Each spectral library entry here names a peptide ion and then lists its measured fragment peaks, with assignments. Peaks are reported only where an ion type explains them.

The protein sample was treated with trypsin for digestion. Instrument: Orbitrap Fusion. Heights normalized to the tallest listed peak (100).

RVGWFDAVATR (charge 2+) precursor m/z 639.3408
175.118	31	y1
259.138	9	y2-17
330.173	10	y3-17
517.308	75	y5
630.331	17	precursor-18(2+)
630.828	100	precursor-17(2+)
744.345	9	b6-17
761.371	77	b6
832.416	9	b7
931.471	14	b8
1002.522	13	b9
1121.566	16	y10
How sure: 0.99

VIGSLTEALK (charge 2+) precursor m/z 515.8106
129.102	4	y1-18
130.086	1	y1-17
143.118	2	internal IG-28
147.113	4	y1
171.113	2	internal IG
185.165	82	a2
201.123	2	internal SL
213.159	20	b2
260.197	2	y2
270.181	2	b3
302.135	1	internal TEA
331.234	5	y3
457.270	2	y9-18(2+)
460.278	2	y4
466.279	2	y9(2+)
561.324	7	y5
674.407	5	y6
761.440	6	y7
800.451	5	y8-18
818.462	100	y8
931.545	8	y9
How sure: 0.99